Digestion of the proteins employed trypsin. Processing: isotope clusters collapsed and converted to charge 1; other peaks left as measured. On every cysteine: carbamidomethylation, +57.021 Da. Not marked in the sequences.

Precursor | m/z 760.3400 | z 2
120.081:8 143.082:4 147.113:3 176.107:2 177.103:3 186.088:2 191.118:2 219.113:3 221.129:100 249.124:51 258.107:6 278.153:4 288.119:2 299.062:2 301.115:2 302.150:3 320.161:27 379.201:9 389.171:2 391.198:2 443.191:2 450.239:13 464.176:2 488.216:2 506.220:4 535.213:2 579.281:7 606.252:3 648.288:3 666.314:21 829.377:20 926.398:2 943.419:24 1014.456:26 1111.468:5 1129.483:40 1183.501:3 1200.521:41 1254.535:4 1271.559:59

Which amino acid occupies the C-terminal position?
Lysine, K.

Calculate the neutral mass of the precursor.
1518.665 Da, i.e. (m/z − 1.00728) × 2.

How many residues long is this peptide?
A total of 14 residues.

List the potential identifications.
TFAADANYSEATMK, high, 99%

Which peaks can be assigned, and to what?
  147.113 y1 +K
  278.153 y2 +M
  379.201 y3 +T
  450.239 y4 +A
  579.281 y5 +E
  666.314 y6 +S
  829.377 y7 +Y
  943.419 y8 +N
  1014.456 y9 +A
  1129.483 y10 +D
  1200.521 y11 +A
  1271.559 y12 +A
  249.124 b2 +TF
  320.161 b3 +A
  391.198 b4 +A
  506.220 b5 +D
  926.398 y8-NH3
  1111.468 y10-H2O
  1183.501 y11-NH3
  1254.535 y12-NH3
  302.150 b3-H2O
  488.216 b5-H2O
  221.129 a2
  143.082 int AA
  186.088 int AN
  191.118 int FA-CO
  219.113 int FA
  258.107 int AAD
  288.119 int SEA
  301.115 int DAN
  464.176 int DANY
  120.081 immonium F

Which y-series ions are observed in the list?
y1, y2, y3, y4, y5, y6, y7, y8, y9, y10, y11 and y12.